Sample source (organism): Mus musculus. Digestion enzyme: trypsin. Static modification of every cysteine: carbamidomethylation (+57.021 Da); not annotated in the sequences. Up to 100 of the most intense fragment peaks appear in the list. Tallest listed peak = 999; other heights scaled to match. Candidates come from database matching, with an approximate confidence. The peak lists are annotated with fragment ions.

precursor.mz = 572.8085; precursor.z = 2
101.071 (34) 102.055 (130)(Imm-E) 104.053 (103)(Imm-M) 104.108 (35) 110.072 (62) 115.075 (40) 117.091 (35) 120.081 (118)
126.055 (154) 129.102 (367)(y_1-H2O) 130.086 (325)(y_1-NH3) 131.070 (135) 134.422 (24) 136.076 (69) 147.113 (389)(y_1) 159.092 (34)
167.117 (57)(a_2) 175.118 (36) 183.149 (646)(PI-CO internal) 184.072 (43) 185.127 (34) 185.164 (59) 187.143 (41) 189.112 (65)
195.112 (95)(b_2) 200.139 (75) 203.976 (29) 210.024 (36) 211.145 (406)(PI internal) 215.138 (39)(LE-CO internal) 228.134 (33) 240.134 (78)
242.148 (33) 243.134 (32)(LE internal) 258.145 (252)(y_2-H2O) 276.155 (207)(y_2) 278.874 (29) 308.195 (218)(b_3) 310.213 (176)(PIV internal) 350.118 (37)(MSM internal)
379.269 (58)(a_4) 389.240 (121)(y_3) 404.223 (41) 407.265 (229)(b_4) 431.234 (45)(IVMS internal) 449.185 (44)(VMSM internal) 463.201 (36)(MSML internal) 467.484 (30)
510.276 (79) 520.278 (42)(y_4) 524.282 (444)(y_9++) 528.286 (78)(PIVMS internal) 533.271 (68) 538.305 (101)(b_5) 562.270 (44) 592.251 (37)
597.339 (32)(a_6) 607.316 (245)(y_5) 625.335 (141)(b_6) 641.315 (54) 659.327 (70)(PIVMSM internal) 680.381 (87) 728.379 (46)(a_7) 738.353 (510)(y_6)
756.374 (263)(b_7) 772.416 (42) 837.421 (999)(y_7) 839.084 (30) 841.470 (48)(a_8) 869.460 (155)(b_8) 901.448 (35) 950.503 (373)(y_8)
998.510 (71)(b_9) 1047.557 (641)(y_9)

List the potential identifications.
PPIVMSMLEK
P(correct): 99%
Other possibilities: none found

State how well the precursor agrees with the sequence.
Expected m/z 572.8089; deviation -0.6 ppm.

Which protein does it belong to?
Sideroflexin-5 (Sfxn5, Q925N0), residues 269 to 278.

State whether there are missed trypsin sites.
No.